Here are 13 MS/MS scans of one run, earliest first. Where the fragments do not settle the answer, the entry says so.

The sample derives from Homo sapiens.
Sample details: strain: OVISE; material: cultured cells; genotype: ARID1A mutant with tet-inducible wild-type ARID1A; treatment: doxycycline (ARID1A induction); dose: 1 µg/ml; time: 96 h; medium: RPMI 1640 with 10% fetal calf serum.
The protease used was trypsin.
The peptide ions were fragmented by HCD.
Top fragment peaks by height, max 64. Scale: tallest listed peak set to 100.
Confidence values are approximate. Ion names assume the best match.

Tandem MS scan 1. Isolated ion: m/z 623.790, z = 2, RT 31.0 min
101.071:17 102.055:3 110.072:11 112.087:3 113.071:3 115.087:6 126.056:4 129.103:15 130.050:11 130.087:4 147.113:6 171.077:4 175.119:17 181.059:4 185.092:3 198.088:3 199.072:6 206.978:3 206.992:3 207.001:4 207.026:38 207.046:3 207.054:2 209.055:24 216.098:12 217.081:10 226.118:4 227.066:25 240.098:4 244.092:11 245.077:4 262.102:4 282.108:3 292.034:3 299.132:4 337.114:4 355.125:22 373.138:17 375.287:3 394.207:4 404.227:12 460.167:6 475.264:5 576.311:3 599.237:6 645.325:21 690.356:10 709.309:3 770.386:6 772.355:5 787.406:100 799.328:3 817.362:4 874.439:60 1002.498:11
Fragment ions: 101.071 = immonium Q; 112.087 = immonium R-NH3; 130.050 = a1; 175.119 = y1; 185.092 = internal SP; 198.088 = internal SQ-H2O; 216.098 = internal SQ; 217.081 = a2; 227.066 = b2-H2O; 245.077 = b2; 355.125 = b3-H2O; 373.138 = b3; 394.207 = y7++; 404.227 = y3; 460.167 = b4; 475.264 = y4; 576.311 = y5; 690.356 = y6; 770.386 = y7-NH3; 787.406 = y7; 874.439 = y8; 1002.498 = y9
Leading candidate: (+42.01)-DSQSPNTATQR
Confidence: secure

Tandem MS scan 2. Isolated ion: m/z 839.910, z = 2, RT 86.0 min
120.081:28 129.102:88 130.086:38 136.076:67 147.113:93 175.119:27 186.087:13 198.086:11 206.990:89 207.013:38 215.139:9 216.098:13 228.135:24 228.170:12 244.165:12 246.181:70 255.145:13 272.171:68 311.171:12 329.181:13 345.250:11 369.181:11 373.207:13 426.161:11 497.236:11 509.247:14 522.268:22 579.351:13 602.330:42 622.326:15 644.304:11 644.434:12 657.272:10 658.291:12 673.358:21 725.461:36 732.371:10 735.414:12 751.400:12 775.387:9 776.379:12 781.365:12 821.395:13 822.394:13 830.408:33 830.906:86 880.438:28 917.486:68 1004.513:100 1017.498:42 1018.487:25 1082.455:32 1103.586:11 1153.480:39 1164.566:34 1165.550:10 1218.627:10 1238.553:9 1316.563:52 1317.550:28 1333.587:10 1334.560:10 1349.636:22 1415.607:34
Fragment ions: 120.081 = immonium F; 129.102 = y1-H2O; 130.086 = y1-NH3; 136.076 = immonium Y; 147.113 = y1; 186.087 = internal GQ; 198.086 = b2-H2O; 216.098 = b2; 228.170 = y2-H2O; 246.181 = y2; 311.171 = b3-H2O; 329.181 = b3; 345.250 = y3; 369.181 = b4-NH3; 497.236 = b5-NH3; 509.247 = y9++; 579.351 = y5; 644.304 = b6-NH3; 658.291 = b12-H2O++; 751.400 = y7; 775.387 = y14++; 781.365 = b7-NH3; 830.408 = parent-H2O++; 830.906 = parent-NH3++; 880.438 = y8; 1017.498 = y9; 1082.455 = b10-NH3; 1153.480 = b11-NH3; 1164.566 = y10; 1316.563 = b12-NH3; 1333.587 = b12; 1349.636 = y12; 1415.607 = b13-NH3
Leading candidate: QSIGQFHEGDAYVVK via the M+1 peak
Confidence: uncertain
Lower-ranked matches: QSIGQ(+0.98)FHEGDAYVVK (outside chance)
Deamidation and a 13C precursor both add about 1 Da.

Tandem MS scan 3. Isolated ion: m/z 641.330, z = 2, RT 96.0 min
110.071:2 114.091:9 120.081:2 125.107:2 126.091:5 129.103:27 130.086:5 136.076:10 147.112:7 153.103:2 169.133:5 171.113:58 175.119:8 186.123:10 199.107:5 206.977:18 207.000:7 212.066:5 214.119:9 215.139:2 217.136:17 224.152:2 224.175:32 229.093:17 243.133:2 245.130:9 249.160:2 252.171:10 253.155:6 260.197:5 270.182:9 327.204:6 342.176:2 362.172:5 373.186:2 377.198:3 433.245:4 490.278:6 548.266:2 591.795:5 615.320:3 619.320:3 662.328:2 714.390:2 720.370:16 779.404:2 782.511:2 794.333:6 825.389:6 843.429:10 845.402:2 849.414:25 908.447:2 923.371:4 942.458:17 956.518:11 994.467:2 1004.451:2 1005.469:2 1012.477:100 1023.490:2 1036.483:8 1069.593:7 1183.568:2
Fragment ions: 114.091 = a1; 136.076 = immonium Y; 175.119 = y1; 252.171 = b2-H2O; 253.155 = b2-NH3; 270.182 = b2; 377.198 = y3; 433.245 = b3; 490.278 = y4; 619.320 = y5; 720.370 = y6; 849.414 = y7; 994.467 = y8-H2O; 1012.477 = y8
Leading candidate: (+42.01)-VKYETELAMR
Confidence: secure

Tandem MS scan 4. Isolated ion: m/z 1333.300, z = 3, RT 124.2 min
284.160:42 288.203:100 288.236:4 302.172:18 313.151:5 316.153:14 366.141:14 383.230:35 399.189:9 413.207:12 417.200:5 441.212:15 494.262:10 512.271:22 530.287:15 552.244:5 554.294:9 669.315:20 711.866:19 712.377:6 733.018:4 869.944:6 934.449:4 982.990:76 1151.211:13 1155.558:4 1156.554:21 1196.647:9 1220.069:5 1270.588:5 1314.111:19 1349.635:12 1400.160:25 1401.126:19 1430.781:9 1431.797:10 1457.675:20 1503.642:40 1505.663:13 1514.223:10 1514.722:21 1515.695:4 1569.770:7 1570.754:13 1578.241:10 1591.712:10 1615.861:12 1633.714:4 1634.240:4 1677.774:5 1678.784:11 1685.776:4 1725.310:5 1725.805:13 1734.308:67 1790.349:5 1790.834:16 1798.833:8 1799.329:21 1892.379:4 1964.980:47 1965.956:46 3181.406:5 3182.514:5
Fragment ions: 284.160 = b3-H2O; 288.203 = y2; 302.172 = b3; 313.151 = internal PSQ; 316.153 = internal SVE; 383.230 = b4-H2O; 413.207 = internal SVEP; 441.212 = internal PSQQ; 512.271 = b5-H2O; 530.287 = b5; 554.294 = internal PSQQL; 711.866 = y12++; 869.944 = y15++; 934.449 = y16++; 982.990 = y17++; 1155.558 = y20++; 1196.647 = y10; 1220.069 = y21++; 1270.588 = y22++; 1314.111 = y23++; 1349.635 = y24++; 1400.160 = y25++; 1457.675 = y26++; 1514.223 = y27++; 1514.722 = y27++ 13C; 1578.241 = y28++; 1685.776 = y30++; 1725.310 = y31-H2O++; 1725.805 = y31-NH3++; 1734.308 = y31++; 1790.349 = y32-NH3++; 1798.833 = y32++; 1799.329 = y32++ 13C; 1964.980 = y17
Leading candidate: TLSVEPSQQLDTASTEETDPETSQPEPNRPSELDLR via the M+1 peak
Confidence: probable

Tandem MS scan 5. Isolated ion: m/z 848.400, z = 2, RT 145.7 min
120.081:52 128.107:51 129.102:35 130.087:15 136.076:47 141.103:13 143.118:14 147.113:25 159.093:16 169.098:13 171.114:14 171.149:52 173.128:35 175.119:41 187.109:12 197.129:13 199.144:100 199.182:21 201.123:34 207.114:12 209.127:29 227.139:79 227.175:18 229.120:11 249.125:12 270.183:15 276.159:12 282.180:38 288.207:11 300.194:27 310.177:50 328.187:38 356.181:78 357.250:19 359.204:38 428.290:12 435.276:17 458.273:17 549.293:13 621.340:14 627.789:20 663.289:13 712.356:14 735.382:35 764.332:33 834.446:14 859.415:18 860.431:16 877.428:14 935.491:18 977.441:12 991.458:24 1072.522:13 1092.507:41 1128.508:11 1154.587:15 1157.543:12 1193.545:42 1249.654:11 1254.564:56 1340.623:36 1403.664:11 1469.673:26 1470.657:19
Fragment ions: 120.081 = immonium F; 128.107 = a1; 129.102 = y1-H2O; 130.087 = y1-NH3; 147.113 = y1; 199.144 = a2; 209.127 = b2-H2O; 227.139 = b2; 249.125 = internal FT; 276.159 = y2; 328.187 = a3; 356.181 = b3; 663.289 = y5; 764.332 = y6; 859.415 = y7-H2O; 991.458 = y8; 1092.507 = y9; 1193.545 = y10; 1340.623 = y11; 1469.673 = y12
Leading candidate: (+42.01)-IAEFTTNLTEEEEK
Confidence: secure

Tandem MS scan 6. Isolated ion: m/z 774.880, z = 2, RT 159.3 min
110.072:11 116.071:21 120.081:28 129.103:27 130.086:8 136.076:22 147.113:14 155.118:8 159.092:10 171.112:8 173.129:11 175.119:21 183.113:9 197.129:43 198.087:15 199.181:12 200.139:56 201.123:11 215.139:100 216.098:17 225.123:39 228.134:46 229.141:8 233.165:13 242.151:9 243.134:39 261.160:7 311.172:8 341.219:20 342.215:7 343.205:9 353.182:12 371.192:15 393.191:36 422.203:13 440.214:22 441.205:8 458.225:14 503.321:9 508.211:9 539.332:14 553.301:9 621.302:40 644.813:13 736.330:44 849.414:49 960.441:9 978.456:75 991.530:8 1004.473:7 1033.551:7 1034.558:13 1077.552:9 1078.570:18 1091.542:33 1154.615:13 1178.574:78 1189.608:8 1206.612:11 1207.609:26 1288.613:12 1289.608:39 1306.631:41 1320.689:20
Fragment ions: 116.071 = a1; 173.129 = internal SL-CO; 175.119 = y1; 183.113 = internal SL-H2O; 198.087 = internal QS-H2O; 200.139 = internal VQ-CO; 201.123 = internal SL; 215.139 = a2; 216.098 = internal QS; 225.123 = b2-H2O; 228.134 = internal VQ; 229.141 = internal VQ 13C; 243.134 = b2; 353.182 = b3-H2O; 371.192 = b3; 393.191 = y3; 440.214 = b4-H2O; 458.225 = b4; 553.301 = b5-H2O; 621.302 = y5; 644.813 = y11-H2O++; 736.330 = y6; 849.414 = y7; 960.441 = y8-H2O; 978.456 = y8; 1091.542 = y9; 1178.574 = y10; 1288.613 = y11-H2O; 1289.608 = y11-NH3; 1306.631 = y11
Leading candidate: (+42.01)-TVQSLEIDLDSMR
Confidence: secure

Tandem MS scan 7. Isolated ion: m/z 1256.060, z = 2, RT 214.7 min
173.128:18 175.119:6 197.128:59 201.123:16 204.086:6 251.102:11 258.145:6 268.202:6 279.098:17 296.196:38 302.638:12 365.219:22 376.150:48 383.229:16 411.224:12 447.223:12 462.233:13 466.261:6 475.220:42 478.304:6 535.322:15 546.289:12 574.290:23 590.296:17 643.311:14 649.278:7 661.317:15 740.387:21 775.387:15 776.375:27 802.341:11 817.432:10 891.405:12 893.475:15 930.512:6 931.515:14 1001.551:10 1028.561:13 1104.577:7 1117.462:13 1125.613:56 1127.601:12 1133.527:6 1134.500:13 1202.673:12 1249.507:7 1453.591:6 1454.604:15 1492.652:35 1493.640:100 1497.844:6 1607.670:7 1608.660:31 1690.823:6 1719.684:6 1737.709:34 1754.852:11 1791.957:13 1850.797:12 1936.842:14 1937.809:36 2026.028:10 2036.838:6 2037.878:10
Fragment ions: 173.128 = internal SI-CO; 197.128 = internal PV; 201.123 = internal SI; 251.102 = a2; 258.145 = y2-H2O; 279.098 = b2; 296.196 = internal PVV; 376.150 = b3; 383.229 = internal PVVS; 447.223 = a4; 462.233 = y3; 475.220 = b4; 574.290 = b5; 590.296 = y5; 643.311 = b6-H2O; 661.317 = b6; 776.375 = y6; 891.405 = y7; 1117.462 = y9-NH3; 1134.500 = y9; 1249.507 = y10; 1493.640 = y12; 1608.660 = y13; 1719.684 = y14-H2O; 1737.709 = y14; 1850.797 = y15; 1937.809 = y16
Leading candidate: DYPVVSIEDPFDQDDWGAWQ(+0.98)K
Confidence: secure

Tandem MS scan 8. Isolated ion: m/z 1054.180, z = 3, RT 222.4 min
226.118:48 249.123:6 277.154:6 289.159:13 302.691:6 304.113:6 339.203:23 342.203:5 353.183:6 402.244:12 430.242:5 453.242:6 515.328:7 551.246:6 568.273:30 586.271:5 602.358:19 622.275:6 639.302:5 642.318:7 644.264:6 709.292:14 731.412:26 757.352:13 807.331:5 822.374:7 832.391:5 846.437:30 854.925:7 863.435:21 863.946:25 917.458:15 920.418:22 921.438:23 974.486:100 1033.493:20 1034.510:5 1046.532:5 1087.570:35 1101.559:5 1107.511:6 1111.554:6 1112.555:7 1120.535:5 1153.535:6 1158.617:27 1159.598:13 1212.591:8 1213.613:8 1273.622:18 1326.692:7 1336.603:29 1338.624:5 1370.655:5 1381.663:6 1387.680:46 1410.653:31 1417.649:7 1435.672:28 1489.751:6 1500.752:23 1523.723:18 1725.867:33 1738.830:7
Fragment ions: 226.118 = internal PQ; 289.159 = y2; 304.113 = internal TSD; 339.203 = internal PQI; 402.244 = y3; 453.242 = internal PQIN; 515.328 = y4; 568.273 = internal PQIND; 602.358 = y5; 644.264 = internal PSVAC(+57.02)E; 731.412 = y6; 807.331 = b7; 846.437 = y7; 854.925 = y16-NH3++; 863.435 = y16++; 917.458 = y8; 920.418 = b8; 974.486 = y9; 1033.493 = b9; 1087.570 = y10; 1112.555 = y21-NH3++; 1158.617 = y11; 1273.622 = y12; 1336.603 = b12; 1370.655 = y13-NH3; 1387.680 = y13; 1417.649 = b13-H2O; 1435.672 = b13; 1500.752 = y14; 1725.867 = y16
Leading candidate: YPSVAC(+57.02)EILTSDVPQINDALGADESLLNR
Confidence: secure

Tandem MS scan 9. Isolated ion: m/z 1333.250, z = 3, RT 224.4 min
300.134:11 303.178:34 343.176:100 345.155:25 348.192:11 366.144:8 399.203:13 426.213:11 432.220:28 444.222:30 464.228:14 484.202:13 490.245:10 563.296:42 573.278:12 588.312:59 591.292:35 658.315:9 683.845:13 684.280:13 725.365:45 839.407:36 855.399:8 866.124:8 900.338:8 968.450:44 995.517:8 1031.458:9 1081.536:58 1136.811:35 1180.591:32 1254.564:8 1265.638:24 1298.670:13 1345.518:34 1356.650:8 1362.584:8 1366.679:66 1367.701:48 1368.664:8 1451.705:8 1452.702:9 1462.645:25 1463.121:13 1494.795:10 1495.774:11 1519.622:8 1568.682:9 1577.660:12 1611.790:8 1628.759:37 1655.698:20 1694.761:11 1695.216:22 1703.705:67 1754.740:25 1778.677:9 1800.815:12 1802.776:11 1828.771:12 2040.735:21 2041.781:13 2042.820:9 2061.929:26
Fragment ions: 303.178 = y2; 343.176 = b3; 348.192 = internal VFT; 432.220 = y3; 484.202 = internal PGVDD; 490.245 = b4; 563.296 = a5; 573.278 = b5-H2O; 588.312 = y5; 591.292 = b5; 683.845 = y11++; 725.365 = y6; 839.407 = y7; 968.450 = y8; 1081.536 = y9; 1180.591 = y10; 1254.564 = y21++; 1362.584 = y23++; 1366.679 = y11; 1577.660 = y27++; 1628.759 = y13; 1655.698 = y29++; 1695.216 = y30-H2O++; 1754.740 = y31++; 1800.815 = y15; 1802.776 = b17-H2O
Leading candidate: GWVFTPGVDDAESEC(+57.02)GLDN(+0.98)FGDFDWVIENHGVEQR
Confidence: secure

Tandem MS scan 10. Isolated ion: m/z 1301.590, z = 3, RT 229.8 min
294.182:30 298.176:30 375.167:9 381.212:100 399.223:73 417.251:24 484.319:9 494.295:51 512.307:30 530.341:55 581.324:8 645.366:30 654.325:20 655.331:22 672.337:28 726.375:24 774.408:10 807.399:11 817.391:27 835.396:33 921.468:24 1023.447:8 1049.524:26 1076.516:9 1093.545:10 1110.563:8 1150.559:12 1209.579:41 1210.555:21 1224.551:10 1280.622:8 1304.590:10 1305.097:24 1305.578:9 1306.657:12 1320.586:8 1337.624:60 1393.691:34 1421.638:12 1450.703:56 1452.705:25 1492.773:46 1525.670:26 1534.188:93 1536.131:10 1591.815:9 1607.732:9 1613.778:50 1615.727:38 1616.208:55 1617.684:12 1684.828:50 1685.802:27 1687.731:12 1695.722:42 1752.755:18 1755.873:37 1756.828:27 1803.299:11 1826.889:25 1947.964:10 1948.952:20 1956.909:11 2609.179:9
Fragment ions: 298.176 = b3; 375.167 = internal TIC(+57.02); 381.212 = b4-H2O; 399.223 = b4; 417.251 = y3; 494.295 = b5-H2O; 512.307 = b5; 530.341 = y4; 645.366 = y5; 654.325 = b6-H2O; 655.331 = b6-H2O 13C; 672.337 = b6; 774.408 = y6; 807.399 = y12++; 817.391 = b7-H2O; 835.396 = b7; 921.468 = y7; 1049.524 = y8; 1209.579 = y9; 1224.551 = b10; 1320.586 = y10-NH3; 1337.624 = y10; 1421.638 = b13-H2O; 1450.703 = y11; 1525.670 = y26-NH3++; 1534.188 = y26++; 1613.778 = y12; 1615.727 = y27++; 1684.828 = y13; 1695.722 = y28++; 1755.873 = y14; 1826.889 = y15
Leading candidate: SPLTIC(+57.02)YPEYAGSNTYEEAAAYIQC(+57.02)QFEDLNKR via the M+1 peak
Confidence: uncertain
Lower-ranked matches: SPLTIC(+57.02)YPEYAGSN(+0.98)TYEEAAAYIQC(+57.02)QFEDLNKR (uncertain)
Deamidation and a 13C precursor both add about 1 Da.

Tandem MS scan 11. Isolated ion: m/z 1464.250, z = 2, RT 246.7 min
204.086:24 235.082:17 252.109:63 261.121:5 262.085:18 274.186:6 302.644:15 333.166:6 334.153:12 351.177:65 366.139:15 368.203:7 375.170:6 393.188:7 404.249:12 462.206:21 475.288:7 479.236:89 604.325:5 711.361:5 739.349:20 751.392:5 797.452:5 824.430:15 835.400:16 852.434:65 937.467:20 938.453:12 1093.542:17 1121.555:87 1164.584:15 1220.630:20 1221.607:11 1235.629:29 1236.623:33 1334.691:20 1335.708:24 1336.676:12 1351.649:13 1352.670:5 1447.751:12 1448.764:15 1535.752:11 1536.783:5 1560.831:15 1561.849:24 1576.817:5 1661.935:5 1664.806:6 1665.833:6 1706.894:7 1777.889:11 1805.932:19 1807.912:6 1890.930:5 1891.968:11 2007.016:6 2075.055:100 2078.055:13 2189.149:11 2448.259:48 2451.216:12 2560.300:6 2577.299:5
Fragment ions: 235.082 = b2-NH3; 252.109 = b2; 261.121 = internal PY; 274.186 = y2; 333.166 = b3-H2O; 334.153 = b3-NH3; 351.177 = b3; 462.206 = b4-NH3; 479.236 = b4; 739.349 = b6; 835.400 = b7-NH3; 852.434 = b7; 1121.555 = y10; 1220.630 = y11; 1351.649 = y12; 1447.751 = y13-NH3; 1448.764 = y13-NH3 13C; 1664.806 = y15; 1706.894 = b15; 1777.889 = y16; 1805.932 = b16; 2075.055 = y19; 2448.259 = y22
Leading candidate: NHVQPYIPSILEALMVPTSQGFTEVR via the M+1 peak
Confidence: probable

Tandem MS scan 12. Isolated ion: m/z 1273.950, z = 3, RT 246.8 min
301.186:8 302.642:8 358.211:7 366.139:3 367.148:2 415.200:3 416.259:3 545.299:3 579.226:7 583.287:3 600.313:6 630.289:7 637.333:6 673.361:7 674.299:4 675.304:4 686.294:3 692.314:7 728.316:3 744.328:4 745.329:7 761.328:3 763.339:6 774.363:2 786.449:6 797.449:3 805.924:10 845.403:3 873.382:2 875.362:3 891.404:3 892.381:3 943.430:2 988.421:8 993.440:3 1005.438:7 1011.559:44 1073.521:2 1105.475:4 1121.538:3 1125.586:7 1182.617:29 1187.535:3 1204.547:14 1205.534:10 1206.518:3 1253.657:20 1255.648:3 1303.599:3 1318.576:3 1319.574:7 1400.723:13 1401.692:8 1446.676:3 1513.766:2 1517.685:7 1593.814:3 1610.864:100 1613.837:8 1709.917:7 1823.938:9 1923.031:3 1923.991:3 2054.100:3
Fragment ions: 358.211 = internal PLF; 416.259 = y3; 545.299 = y4; 579.226 = b5; 600.313 = internal PLFAGN; 630.289 = internal PDFAAQ; 673.361 = y5; 674.299 = b6-H2O; 675.304 = b6-H2O 13C; 692.314 = b6; 745.329 = b7-H2O; 763.339 = b7; 786.449 = y6; 805.924 = y14++; 873.382 = b8-H2O; 891.404 = b8; 988.421 = b9-NH3; 1005.438 = b9; 1011.559 = y8; 1125.586 = y9; 1182.617 = y10; 1253.657 = y11; 1400.723 = y12; 1593.814 = y14-NH3; 1610.864 = y14; 1709.917 = y15; 1923.031 = y17; 2054.100 = y18
Leading candidate: SMMQTLAQNPDFAAQMMVNVPLFAGNPQLQEQLR via the M+1 peak
Confidence: uncertain
Lower-ranked matches: SMMQTLAQNPDFAAQ(+0.98)MMVNVPLFAGNPQLQEQLR (outside chance)
Deamidation and a 13C precursor both add about 1 Da.

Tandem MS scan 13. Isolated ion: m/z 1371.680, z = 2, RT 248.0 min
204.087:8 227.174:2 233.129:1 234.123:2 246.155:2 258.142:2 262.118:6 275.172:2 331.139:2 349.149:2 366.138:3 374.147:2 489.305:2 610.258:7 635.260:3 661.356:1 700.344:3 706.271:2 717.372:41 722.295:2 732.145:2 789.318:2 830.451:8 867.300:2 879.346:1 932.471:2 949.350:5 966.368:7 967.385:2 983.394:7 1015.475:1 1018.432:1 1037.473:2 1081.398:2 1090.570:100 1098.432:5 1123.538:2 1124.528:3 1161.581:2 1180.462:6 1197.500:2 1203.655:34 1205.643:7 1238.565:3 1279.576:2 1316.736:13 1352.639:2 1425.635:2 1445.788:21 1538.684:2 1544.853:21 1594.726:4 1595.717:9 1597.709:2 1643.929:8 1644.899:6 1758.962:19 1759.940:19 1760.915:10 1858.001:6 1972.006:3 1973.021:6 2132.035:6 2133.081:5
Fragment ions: 227.174 = internal IL; 234.123 = a2; 246.155 = y2; 262.118 = b2; 331.139 = b3-H2O; 349.149 = b3; 374.147 = internal C(+57.02)NV; 610.258 = b5; 700.344 = y6-NH3; 717.372 = y6; 830.451 = y7; 867.300 = b7-NH3; 966.368 = b8-NH3; 983.394 = b8; 1081.398 = b9-NH3; 1090.570 = y9; 1098.432 = b9; 1180.462 = b10-NH3; 1197.500 = b10; 1203.655 = y10; 1316.736 = y11; 1425.635 = b12; 1445.788 = y12; 1538.684 = b13; 1544.853 = y13; 1643.929 = y14; 1758.962 = y15; 1858.001 = y16
Leading candidate: NFSNFC(+57.02)NVDVVEILPYLPC(+57.02)LTAR via the M+1 peak
Confidence: probable